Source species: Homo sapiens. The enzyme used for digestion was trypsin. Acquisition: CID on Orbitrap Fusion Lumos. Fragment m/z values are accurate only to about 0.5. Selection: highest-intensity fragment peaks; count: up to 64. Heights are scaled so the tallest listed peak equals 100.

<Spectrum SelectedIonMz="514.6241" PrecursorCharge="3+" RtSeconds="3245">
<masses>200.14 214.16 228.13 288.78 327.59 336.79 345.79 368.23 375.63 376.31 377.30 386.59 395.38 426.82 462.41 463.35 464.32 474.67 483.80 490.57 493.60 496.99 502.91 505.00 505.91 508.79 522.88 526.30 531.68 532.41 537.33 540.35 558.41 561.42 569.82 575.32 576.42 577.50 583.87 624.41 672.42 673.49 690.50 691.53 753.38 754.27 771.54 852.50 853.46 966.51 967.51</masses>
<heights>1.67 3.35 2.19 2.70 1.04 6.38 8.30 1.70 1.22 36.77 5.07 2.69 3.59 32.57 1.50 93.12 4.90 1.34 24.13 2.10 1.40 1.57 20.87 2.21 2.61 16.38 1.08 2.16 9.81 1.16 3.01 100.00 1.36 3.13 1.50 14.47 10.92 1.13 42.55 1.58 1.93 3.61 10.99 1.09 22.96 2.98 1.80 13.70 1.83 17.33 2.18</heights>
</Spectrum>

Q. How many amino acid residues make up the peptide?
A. Residues: 10.

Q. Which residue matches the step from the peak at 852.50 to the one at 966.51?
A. They sit 114.01 apart, and that matches asparagine (N) (residue mass 114.04).

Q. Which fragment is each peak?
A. 376.31 -> y1 | 463.35 -> y2 | 576.42 -> y3 | 288.78 -> y3^2 | 690.50 -> y4 | 345.79 -> y4^2 | 395.38 -> y5^2 | 537.33 -> b3 | 753.38 -> b5 | 852.50 -> b6 | 426.82 -> b6^2 | 966.51 -> b7 | 483.80 -> b7^2 | 540.35 -> b8^2 | 583.87 -> b9^2 | 673.49 -> y4-NH3 | 508.79 -> parent-H2O^3 | 464.32 -> y2 iso1 | 577.50 -> y3 iso1 | 691.53 -> y4 iso1 | 754.27 -> b5 iso1 | 853.46 -> b6 iso1 | 967.51 -> b7 iso1

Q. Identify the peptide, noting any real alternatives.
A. (tmt)-SGYSEVNLSK(tmt)
Confidence: 99%